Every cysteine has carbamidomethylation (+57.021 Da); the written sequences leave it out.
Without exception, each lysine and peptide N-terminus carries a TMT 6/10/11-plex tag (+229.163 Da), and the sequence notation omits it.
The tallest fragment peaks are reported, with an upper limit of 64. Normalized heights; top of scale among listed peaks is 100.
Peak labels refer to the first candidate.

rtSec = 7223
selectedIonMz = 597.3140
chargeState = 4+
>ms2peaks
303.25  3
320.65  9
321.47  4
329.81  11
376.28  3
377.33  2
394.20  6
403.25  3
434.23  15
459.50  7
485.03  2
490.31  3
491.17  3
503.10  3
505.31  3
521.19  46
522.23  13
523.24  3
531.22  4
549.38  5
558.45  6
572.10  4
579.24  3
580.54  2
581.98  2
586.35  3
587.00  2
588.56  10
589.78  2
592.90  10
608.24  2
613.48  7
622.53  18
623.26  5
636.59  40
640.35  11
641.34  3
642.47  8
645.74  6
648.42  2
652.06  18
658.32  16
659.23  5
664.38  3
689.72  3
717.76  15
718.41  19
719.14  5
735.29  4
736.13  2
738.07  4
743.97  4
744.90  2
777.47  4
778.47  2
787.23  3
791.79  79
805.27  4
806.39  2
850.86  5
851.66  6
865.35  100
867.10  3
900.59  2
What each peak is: {"303.25": "y3", "329.81": "y6^2+", "434.23": "y4", "490.31": "b2", "521.19": "y5", "522.23": "y5 M+1", "592.90": "prec-H2O^4+", "636.59": "b9^2+", "640.35": "y6-H2O", "648.42": "b4", "652.06": "b14^3+", "658.32": "y6", "659.23": "y6 M+1", "717.76": "b10^2+", "791.79": "b11^2+", "865.35": "b12^2+"}
Interpretation: FLTGLRPQEYFFHSMAGR [secure, 99%]
PTMs: only the fixed ones; Calculated mass: 2385.2255 Da; Error: +0.6 ppm; Share of listed intensity explained: 64%; Backbone bonds with an ion: 9 of 17; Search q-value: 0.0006; Protein: DNA-directed RNA polymerase subunit (PAPYR_4329, A0ABQ8UK52); Protein positions: 1079-1096

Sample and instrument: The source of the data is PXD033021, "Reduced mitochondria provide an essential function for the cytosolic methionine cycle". This sample is of Paratrimastix pyriformis origin. Recorded for this sample: material: cells; tmt channels: differential centrifugation subcellular fractions (LOPIT). Protease for the digest: trypsin. Acquisition: CID on Orbitrap Fusion. Fragment tolerance: 0.5 m/z.